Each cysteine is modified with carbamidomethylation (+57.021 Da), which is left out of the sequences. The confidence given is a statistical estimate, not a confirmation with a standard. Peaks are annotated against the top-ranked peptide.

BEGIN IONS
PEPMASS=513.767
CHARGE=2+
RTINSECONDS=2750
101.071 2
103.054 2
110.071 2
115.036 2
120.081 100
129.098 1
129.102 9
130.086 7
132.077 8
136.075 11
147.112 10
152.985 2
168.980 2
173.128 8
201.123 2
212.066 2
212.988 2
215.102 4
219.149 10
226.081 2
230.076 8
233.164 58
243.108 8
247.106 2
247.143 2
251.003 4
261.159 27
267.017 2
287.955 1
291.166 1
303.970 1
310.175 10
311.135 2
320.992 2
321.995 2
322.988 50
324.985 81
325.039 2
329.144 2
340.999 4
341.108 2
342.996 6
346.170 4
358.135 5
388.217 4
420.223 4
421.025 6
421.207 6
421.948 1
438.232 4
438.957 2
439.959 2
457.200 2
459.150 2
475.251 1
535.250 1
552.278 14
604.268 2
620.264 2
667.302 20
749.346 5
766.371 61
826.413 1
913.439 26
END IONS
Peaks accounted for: y1 +K (147.112), y2 +Y (310.175), y3 +Q (438.232), y4 +N (552.278), y5 +D (667.302), y6 +V (766.371), y7 +F (913.439), b2 +IF (261.159), b4 +VD (475.251), y1-18 (129.102), y1-17 (130.086), y3-18 (420.223), y3-17 (421.207), y4-17 (535.250), y6-17 (749.346), a2 (233.164), int(VD) (215.102), int(FV-28) (219.149), int(DN) (230.076), int(NQ) (243.108), int(FV) (247.143), int(VDN) (329.144), int(DNQ) (358.135), int(VDNQ) (457.200), Imm-Q (101.071), Imm-F (120.081), Imm-Y (136.075)
Leading candidate: IFVDNQYK
Match probability: 99%
Modified residues: none
Elemental formula: C48H71N11O14
Monoisotopic mass: 1025.5182 Da
Explained intensity: 65%
Cleavages seen: 7 of 7
Residues the ladder does not order: none

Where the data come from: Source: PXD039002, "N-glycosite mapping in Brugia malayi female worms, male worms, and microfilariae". Source organism: Brugia malayi. Sample details: material: whole worms; time: adult female; treatment: PNGase F deglycosylation in 18O water; extract: total tryptic peptides (no enrichment). Enzyme used for proteolysis: trypsin. Precursors were fragmented using HCD; instrument: Q Exactive.